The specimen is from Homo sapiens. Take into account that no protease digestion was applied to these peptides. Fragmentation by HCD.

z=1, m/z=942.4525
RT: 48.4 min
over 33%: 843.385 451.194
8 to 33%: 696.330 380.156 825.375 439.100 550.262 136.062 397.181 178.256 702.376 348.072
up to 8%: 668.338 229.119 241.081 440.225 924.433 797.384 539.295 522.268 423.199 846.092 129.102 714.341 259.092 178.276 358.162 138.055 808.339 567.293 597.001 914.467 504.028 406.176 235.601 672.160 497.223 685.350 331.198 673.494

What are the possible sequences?
#1 [-17.0265]-QERAVEEV (confident, 99%)

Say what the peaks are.
  451.194 b4-NH3+
  696.330 b6+
  825.375 b7+
  550.262 b5-NH3+
  397.181 b3+
  702.376 y6+
  668.338 a6+
  229.119 y2-H2O+
  241.081 b2+
  924.433 parent-H2O+
  539.295 a5+
  358.162 y3-H2O+
  808.339 b7-NH3+
  567.293 b5+
  685.350 y6-NH3+

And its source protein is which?
PHD and RING finger domain-containing protein 1 (PHRF1, Q9P1Y6), residues 1567 to 1574 (not unique: other genes encoding it, 1).

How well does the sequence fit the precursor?
By calculation the m/z is 942.4527, which means an error of -0.2 ppm.

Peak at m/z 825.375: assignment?
m/z 825.375 corresponds to b7+, i.e. the first 7 residues (QERAVEE), charge 1+.